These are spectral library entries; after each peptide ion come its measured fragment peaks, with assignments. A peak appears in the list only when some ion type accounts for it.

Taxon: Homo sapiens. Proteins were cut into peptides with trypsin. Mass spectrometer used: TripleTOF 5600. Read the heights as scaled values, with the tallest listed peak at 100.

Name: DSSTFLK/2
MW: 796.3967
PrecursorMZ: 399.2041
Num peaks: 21
86.10 24 Imm-L/I
88.04 10 a1
120.08 25 Imm-F
129.10 16 y1-H2O
130.09 7 y1-NH3
147.11 20 y1
175.07 34 a2
185.06 11 b2-H2O
203.07 20 b2
231.12 11 internal TF-H2O
249.13 10 internal TF
260.19 15 y2
272.09 7 b3-H2O
289.17 11 y5-H2O^2
336.16 9 internal STF
390.20 11 prec-H2O^2
407.26 21 y3
508.32 35 y4
577.33 8 y5-H2O
595.35 100 y5
682.39 12 y6
Confidence: secure